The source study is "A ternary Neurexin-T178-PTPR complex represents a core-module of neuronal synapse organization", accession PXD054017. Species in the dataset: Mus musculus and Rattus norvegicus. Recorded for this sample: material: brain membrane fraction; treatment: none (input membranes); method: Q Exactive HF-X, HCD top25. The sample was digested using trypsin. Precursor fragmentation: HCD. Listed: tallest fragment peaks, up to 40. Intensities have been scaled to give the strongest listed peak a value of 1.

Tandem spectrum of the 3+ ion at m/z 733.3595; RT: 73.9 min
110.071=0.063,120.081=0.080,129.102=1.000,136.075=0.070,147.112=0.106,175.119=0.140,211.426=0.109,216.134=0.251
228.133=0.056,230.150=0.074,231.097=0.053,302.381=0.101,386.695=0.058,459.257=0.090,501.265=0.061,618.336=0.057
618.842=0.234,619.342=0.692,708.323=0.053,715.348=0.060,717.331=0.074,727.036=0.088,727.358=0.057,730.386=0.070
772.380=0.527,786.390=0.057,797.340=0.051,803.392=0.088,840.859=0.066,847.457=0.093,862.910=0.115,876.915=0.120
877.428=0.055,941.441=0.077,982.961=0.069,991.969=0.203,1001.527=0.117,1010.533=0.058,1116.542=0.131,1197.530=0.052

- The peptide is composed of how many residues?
  It contains 20 residues.

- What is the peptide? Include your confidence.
  SKTEFDFNIDTKPSEGPGTK (near certain, 99%)

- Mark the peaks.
  y1-H2O at 129.102; y8 at 772.380; b2 at 216.134; y18^2+ at 991.969; y11 at 1116.542; y16^2+ at 876.915; y10 at 1001.527; y1 at 147.112; y5 at 459.257; y15^2+ at 803.392; imm F at 120.081; y17^2+ at 941.441; y2-H2O at 230.150; y18-H2O^2+ at 982.961; y10^2+ at 501.265; y8^2+ at 386.695; parent-H2O^3+ at 727.358; y16^2+ M+1 at 877.428; b6 at 708.323; b10 at 1197.530

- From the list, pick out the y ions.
  y1, y5, y8, y10, y11, y15, y16, y17 and y18.